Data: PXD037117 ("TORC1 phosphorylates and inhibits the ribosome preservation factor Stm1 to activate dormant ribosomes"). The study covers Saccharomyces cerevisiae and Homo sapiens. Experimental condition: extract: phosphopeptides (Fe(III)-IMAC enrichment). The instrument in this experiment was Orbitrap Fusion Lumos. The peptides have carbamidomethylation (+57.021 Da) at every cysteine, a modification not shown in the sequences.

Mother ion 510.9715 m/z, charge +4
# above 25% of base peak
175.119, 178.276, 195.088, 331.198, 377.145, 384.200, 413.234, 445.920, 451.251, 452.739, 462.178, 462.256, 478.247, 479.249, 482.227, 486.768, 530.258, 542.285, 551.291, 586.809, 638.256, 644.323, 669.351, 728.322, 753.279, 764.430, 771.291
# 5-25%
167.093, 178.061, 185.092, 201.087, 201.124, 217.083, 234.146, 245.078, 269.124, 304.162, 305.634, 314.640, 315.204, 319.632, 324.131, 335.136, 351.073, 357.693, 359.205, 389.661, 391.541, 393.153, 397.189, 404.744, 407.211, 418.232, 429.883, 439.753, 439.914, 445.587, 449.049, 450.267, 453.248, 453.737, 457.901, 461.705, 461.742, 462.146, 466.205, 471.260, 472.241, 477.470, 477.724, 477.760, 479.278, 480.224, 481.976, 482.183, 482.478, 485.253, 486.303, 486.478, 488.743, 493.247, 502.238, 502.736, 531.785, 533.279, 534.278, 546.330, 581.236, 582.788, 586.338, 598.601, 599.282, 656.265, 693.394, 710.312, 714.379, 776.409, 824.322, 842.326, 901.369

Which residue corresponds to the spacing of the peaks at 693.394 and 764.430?
The gap comes to 71.036. The residue that fits is alanine (A), residue mass 71.037.

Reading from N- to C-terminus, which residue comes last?
Lysine (K)

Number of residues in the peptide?
A total of 18 residues.

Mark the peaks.
234.15 [y2], 331.20 [y3], 418.23 [y4], 546.33 [y5], 693.39 [y6], 764.43 [y7], 451.25 [y8(2+)], 486.77 [y9(2+)], 551.29 [y10(2+)], 586.81 [y11(2+)], 391.54 [y11(3+)], 644.32 [y12(2+)], 429.88 [y12(3+)], 477.76 [y9-H2O(2+)], 542.29 [y10-H2O(2+)], 269.12 [b2-NH3], 397.19 [b3-H2O], 656.27 [b6-H3PO4], 771.29 [b7-H3PO4], 842.33 [b8-H3PO4], 462.15 [b8-NH3(2+)], 486.48 [p-H3PO4(4+)]

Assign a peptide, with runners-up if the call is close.
EREDS(ph)GDAEAHAFKSPSK
Estimated confidence: confident, 99%

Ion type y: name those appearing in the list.
y2, y3, y4, y5, y6, y7, y8, y9, y10, y11 and y12.

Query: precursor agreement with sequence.
With a calculated m/z of 510.9719, the error comes to -0.8 ppm.